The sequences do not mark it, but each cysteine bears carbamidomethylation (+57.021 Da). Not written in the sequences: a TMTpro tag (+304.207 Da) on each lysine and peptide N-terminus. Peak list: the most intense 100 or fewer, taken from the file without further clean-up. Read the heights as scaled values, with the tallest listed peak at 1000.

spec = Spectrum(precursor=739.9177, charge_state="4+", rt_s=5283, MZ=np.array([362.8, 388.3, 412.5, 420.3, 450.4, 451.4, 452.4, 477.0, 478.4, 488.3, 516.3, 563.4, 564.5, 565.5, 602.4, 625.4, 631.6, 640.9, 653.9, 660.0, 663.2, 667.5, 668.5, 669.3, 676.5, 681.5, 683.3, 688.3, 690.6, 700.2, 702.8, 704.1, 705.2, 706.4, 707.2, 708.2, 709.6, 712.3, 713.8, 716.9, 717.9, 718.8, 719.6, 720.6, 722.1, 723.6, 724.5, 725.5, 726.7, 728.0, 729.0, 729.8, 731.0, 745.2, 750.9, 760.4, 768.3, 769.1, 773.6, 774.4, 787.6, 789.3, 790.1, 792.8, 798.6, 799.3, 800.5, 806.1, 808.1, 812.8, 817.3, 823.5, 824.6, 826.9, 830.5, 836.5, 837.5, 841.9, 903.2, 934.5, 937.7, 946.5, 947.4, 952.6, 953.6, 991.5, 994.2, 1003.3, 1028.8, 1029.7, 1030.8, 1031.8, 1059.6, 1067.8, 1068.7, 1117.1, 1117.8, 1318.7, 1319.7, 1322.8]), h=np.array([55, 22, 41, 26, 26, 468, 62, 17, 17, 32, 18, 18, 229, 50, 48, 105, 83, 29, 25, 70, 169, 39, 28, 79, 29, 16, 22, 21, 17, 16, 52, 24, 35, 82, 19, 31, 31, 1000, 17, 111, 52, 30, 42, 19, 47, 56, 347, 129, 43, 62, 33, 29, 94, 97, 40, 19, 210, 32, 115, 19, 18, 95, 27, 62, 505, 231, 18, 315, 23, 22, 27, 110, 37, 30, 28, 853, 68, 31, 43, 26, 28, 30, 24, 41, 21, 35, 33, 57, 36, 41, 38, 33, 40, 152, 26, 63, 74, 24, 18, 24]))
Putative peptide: KHDCALVISGDSLEVCLK
ID confidence: 0.99
Mods: only the fixed ones
Chemical formula: C110[13C]21H221N27[15N]6O38S2
Calculated monoisotopic mass: 2955.6343 Da
Error: +2.5 ppm
Intensity explained: 57%
Bonds covered: 8 of 17
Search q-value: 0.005
Stretches of unproven order: K1-V7, S9-S12
Identified fragments: y1 +K 451.4, y2 +L 564.5, y3 +C 724.5, y4 +V 823.5, y5 +E 952.6, b7++ 716.9, b8++ +I 773.6, b12+++ 631.6, b14++ +LE 1067.8, b14+++ 712.3, b15+++ +V 745.2, b16+++ +C 798.6, a1 709.6, y9++ or b13-H2O+++ 663.2, y10++ or y3-H2O 706.4, b17+++ or b10-H2O++ 836.5, y1 iso1 452.4, y2 iso1 565.5, y3 iso1 725.5, y4 iso1 824.6, y5 iso1 953.6

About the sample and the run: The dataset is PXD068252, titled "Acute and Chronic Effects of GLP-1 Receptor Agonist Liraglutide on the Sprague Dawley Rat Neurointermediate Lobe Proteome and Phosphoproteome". Species: Rattus norvegicus. Experimental condition: material: neurointermediate lobe of pituitary; strain: Sprague Dawley; fraction: 10. Protease for the digest: trypsin. Run on Orbitrap Fusion Lumos, fragmented with CID. The fragment scans are low resolution (about ±0.5 m/z).